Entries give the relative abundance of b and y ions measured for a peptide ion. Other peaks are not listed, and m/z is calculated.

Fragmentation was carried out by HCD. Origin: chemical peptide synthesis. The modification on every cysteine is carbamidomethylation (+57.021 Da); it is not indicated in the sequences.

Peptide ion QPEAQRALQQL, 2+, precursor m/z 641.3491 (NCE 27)
132.10[500] y1
226.12[200] b2
260.16[999] y2
388.22[300] y3
426.20[133] b4
575.80[799] b10 2+
577.32[300] y10 2+
728.44[400] y6
856.50[400] y7
894.48[266] b8
927.54[333] y8
1022.54[333] b9
1056.58[733] y9

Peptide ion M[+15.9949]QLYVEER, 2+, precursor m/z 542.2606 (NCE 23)
175.12[50] y1
276.10[649] b2
304.16[150] y2
389.19[450] b3
433.20[250] y3
532.27[350] y4
552.25[150] b4
651.32[50] b5
695.34[999] y5
808.42[799] y6
936.48[50] y7

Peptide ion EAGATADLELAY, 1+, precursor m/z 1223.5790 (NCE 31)
182.08[103] y1
201.09[241] b2
253.12[121] y2
258.11[327] b3
329.15[999] b4
430.19[586] b5
501.23[362] b6
616.26[964] b7
729.34[913] b8
858.38[723] b9
971.47[190] b10

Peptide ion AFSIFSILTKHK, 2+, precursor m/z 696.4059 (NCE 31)
147.11[140] y1
219.11[549] b2
284.17[380] y2
306.14[719] b3
412.27[140] y3
413.76[10] y7 2+
419.23[130] b4
487.30[150] y8 2+
513.31[290] y4
543.84[120] y9 2+
566.30[40] b5
587.35[410] y10 2+
623.35[20] b11 2+
626.40[370] y5
653.33[40] b6
660.89[130] y11 2+
739.48[170] y6
766.41[20] b7
826.51[649] y7
973.58[999] y8
980.55[20] b9
1086.67[140] y9
1173.70[360] y10

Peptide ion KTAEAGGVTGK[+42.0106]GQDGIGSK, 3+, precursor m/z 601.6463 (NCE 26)
147.11[40] y1
234.14[50] y2
291.17[260] y3
352.68[20] y7 2+
357.69[20] b8 2+
381.19[50] y8 2+
404.25[20] y4
408.22[130] b9 2+
430.23[30] b4
461.27[120] y5
466.25[190] y9 2+
494.76[190] y10 2+
501.27[50] b5
521.78[90] b11 2+
545.28[330] y11 2+
550.29[40] b12 2+
558.29[40] b6
576.30[190] y6
594.81[10] y12 2+
615.31[220] b7
671.83[30] b14 2+
700.34[50] b15 2+
704.36[120] y7
714.38[450] b8
756.89[20] b16 2+
761.38[999] y8
785.40[20] b17 2+
815.43[170] b9
828.91[30] b18 2+
872.45[80] b10
931.48[130] y9
988.51[290] y10
1042.55[90] b11
1089.55[120] y11
1099.57[30] b12